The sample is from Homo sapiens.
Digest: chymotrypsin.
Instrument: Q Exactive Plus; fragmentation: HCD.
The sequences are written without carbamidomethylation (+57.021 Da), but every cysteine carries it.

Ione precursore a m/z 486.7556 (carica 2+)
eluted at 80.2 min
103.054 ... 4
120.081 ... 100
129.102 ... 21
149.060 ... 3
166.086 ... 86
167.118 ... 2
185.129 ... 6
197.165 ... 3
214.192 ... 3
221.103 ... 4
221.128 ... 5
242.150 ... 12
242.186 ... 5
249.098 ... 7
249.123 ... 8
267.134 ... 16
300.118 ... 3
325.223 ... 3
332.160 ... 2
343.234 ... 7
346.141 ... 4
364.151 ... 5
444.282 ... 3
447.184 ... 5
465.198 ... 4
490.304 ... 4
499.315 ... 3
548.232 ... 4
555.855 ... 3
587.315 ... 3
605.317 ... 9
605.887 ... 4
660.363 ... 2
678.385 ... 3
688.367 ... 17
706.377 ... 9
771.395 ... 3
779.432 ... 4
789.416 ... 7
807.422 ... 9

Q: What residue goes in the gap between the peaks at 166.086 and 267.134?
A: The gap comes to 101.048. The residue that fits is threonine (T), residue mass 101.048.

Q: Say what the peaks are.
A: [(120.081, "Imm-F"), (166.086, "y_1+"), (214.192, "a_2+"), (242.186, "b_2+"), (249.123, "y_2-H2O+"), (267.134, "y_2+"), (325.223, "b_3-H2O+"), (343.234, "b_3+"), (346.141, "internal-TFD-H2O"), (364.151, "internal-TFD"), (465.198, "y_4-H2O+"), (490.304, "b_4+"), (587.315, "b_5-H2O+"), (678.385, "a_6+"), (688.367, "b_6-H2O+"), (706.377, "b_6+"), (779.432, "a_7+"), (789.416, "b_7-H2O+"), (807.422, "b_7+")]

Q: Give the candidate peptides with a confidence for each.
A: KLTFDTTF
P(correct): 99%
Other contenders: none close

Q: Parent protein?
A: Non-selective voltage-gated ion channel VDAC2 (VDAC2, P45880), residues 107 to 114.

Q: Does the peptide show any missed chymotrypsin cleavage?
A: Cleavage did not occur after L2 and F4; the total is 2.